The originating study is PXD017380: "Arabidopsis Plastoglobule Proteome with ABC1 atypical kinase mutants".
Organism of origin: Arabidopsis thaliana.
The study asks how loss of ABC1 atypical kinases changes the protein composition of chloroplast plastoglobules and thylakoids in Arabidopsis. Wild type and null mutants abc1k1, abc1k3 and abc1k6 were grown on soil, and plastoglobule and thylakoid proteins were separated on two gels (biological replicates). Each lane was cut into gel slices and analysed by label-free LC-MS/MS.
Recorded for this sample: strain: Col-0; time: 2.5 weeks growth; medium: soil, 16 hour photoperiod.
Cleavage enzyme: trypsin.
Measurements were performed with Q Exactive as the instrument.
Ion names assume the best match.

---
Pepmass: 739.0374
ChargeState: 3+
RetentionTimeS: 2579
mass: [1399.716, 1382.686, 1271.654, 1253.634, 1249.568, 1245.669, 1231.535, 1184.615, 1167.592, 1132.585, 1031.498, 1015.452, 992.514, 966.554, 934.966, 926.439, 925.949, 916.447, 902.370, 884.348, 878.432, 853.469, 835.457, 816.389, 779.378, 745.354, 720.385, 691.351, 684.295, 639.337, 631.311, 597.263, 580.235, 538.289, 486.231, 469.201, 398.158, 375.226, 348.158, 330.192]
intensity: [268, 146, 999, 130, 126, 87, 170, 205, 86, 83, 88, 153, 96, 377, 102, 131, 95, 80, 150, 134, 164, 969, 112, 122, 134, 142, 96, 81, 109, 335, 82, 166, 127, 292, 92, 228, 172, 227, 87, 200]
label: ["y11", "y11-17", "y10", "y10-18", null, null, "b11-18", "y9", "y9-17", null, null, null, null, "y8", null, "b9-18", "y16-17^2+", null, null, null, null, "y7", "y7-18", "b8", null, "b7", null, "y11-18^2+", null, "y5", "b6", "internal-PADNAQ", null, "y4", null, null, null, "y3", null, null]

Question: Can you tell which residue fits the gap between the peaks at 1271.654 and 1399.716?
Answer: The step is 128.062; glutamine (Q) has residue mass 128.059 and matches it.

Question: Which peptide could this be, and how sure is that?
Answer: FSLPADNAQSW[+31.9898]LLTTYLDK
Probability: 90%

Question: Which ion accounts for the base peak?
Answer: Peak at m/z 1271.654, assigned y10: the last 10 residues (SWLLTTYLDK), charge 1+.

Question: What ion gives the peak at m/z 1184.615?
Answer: m/z 1184.615 is assigned as y9, that is, the last 9 residues (WLLTTYLDK), charge 1+.

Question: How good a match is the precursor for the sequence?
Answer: From the calculated m/z, 739.0354, an error of +2.7 ppm follows.

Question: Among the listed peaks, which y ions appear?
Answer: y3, y4, y5, y7, y8, y9, y10 and y11.